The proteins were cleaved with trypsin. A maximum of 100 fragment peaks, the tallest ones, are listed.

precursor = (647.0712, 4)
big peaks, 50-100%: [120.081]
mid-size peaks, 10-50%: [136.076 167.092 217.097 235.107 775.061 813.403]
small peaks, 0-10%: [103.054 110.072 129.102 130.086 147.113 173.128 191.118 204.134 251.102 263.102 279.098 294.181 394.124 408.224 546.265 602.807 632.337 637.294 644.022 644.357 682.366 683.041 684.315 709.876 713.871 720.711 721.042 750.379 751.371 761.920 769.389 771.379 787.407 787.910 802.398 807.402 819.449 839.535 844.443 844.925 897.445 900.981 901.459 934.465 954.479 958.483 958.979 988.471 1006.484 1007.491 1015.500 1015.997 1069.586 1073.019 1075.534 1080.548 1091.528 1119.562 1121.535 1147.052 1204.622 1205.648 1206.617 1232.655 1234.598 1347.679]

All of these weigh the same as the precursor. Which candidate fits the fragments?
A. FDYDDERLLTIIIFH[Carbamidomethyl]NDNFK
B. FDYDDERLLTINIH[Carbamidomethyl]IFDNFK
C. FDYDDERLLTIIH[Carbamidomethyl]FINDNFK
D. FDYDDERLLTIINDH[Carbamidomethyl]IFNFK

C. Count of matched b and y ions: 16 for A, 14 for B, 19 for C and 16 for D.

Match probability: 90%
Identified fragments:
  120.08 imm F
  775.06 y(18)³⁺
  235.11 a(2)
  813.40 y(19)³⁺
  136.08 imm Y
  263.10 b(2)
  644.36 y(15)³⁺ M+1
  129.10 y(1)-H2O
  147.11 y(1)
  897.45 y(7)
  644.02 y(15)³⁺
  546.27 y(8)²⁺
  130.09 y(1)-NH3
  1091.53 y(8)
  110.07 imm H
  721.04 y(17)³⁺ M+1
  294.18 y(2)
  750.38 y(6)
  408.22 y(3)
  251.10 int(DY-CO)
  720.71 y(17)³⁺
  682.37 y(16)³⁺
  602.81 y(9)²⁺
  637.29 y(5)
  709.88 y(11)²⁺
  279.10 int(DY)
  1204.62 y(9)
  844.93 b(13)²⁺
  1080.55 y(17)²⁺
  394.12 int(DYD)